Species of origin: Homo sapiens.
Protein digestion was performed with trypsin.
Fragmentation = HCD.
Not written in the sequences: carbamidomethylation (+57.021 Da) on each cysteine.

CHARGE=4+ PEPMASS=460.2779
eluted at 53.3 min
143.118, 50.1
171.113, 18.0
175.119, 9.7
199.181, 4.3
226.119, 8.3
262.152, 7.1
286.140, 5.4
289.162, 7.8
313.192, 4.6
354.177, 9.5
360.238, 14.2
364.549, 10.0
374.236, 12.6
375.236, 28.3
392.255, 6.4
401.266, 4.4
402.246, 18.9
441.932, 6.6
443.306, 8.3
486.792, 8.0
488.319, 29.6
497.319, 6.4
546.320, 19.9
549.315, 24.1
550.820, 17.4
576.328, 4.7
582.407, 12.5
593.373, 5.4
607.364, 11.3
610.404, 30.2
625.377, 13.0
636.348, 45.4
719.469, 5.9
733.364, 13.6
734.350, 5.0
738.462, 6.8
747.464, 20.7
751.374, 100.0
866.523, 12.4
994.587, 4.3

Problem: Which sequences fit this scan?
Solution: GLRGLLHPQQLHLLSR - 0.99

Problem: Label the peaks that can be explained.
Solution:
ion	m/z
a2	143.118
b2	171.113
y1	175.119
internal PQ	226.119
y2	262.152
y5++	313.192
internal PQQ	354.177
y9+++	364.549
b7++	374.236
y3	375.236
b9++	486.792
y4	488.319
b5	497.319
y9++	546.320
b10++	550.820
a6	582.407
b6-NH3	593.373
b11++	607.364
b6	610.404
y5	625.377
a7	719.469
y6	738.462
b7	747.464
y7	866.523
y8	994.587

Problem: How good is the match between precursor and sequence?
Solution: We calculate m/z 460.2772, so the error is +1.4 ppm.